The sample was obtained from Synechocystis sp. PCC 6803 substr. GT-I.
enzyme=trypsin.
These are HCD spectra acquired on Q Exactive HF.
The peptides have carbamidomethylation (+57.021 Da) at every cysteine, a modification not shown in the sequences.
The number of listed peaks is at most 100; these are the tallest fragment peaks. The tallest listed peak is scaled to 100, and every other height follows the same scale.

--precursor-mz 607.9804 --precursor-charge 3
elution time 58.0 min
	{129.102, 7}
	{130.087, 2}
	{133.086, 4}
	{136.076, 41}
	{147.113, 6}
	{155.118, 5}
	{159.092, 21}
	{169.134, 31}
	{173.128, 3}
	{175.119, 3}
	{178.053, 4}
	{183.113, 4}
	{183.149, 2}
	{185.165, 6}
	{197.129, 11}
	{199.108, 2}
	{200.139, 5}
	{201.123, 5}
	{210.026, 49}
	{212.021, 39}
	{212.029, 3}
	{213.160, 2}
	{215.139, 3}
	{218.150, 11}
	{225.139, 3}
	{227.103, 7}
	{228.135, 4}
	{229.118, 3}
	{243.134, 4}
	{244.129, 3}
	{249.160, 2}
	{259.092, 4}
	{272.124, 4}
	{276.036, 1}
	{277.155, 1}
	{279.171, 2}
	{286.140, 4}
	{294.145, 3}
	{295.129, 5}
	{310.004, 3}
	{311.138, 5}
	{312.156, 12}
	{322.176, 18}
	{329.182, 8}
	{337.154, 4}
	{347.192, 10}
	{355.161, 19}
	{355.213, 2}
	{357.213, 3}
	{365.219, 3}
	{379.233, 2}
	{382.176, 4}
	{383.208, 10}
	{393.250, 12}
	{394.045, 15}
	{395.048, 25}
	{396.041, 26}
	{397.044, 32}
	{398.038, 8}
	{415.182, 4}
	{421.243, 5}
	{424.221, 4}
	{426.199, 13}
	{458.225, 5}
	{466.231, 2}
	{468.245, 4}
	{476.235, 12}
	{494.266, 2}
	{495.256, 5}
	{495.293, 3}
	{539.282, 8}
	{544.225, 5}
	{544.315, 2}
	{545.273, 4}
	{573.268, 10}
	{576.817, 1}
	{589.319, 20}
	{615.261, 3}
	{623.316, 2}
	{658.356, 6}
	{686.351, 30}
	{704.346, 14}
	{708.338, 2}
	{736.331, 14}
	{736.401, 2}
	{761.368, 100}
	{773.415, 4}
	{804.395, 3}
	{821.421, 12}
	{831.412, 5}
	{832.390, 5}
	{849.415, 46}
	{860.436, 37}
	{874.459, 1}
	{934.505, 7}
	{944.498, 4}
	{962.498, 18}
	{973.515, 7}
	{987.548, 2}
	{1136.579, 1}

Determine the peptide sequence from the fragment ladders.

Precursor (3+) at m/z 607.9804: neutral mass 1820.919 Da.

From the C-terminus, the y series, with water plus one proton (19.018) as its origin:
y1 147.113: +128.095 = K
y2 218.150: +71.037 = A
y3 347.192: +129.042 = E
y4 476.235: +129.043 = E
y5 589.319: +113.084 = L/I
y6 704.346: +115.027 = D
y7 761.368: +57.022 = G
y8 860.436: +99.068 = V
y9 973.515: +113.079 = L/I
y10 1136.579: +163.064 = Y
End of the y ladder to MH+: 685.35 = a gap, left open

The b series is read from the N-terminus and starts from a proton (1.007):
b? 468.245: +467.238 = a gap, left open
b? 539.282: +71.037 = A
b? 686.351: +147.069 = F
b? 849.415: +163.064 = Y
b? 962.498: +113.083 = L/I

These singly charged ions give only part of the sequence: <467.238>AFYLVGDLEEAK. I and L are not distinguished.

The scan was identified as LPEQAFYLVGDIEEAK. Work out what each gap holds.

467.238: LPEQ, 467.238 by calculation
The whole peptide comes to 1820.920 Da, against 1820.919 measured.

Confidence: 99%
Fragment annotation: y1-H2O (129.102) | y1-NH3 (130.087) | immonium Y (136.076) | y1 (147.113) | a2 (183.149) | int LV-CO (185.165) | int PE-CO (199.108) | y2-H2O (200.139) | y2-NH3 (201.123) | int LV (213.160) | int IE-CO (215.139) | y2 (218.150) | int PE (227.103) | int DI (229.118) | int IE (243.134) | int YL-CO (249.160) | int EE (259.092) | int VGD (272.124) | int YL (277.155) | int GDI (286.140) | int FY (311.138) | b3-H2O (322.176) | y3-H2O (329.182) | int PEQ-H2O (337.154) | y3 (347.192) | int PEQ (355.161) | int AFY (382.176) | int GDIE (415.182) | int FYL (424.221) | int PEQA (426.199) | y4-H2O (458.225) | b4 (468.245) | y4 (476.235) | b5 (539.282) | int PEQAF (573.268) | y5 (589.319) | a6 (658.356) | b6 (686.351) | y6 (704.346) | int PEQAFY (736.331) | y7 (761.368) | a7 (821.421) | b7-NH3 (832.390) | b7 (849.415) | y8 (860.436) | a8 (934.505) | b8 (962.498) | y9 (973.515) | y10 (1136.579)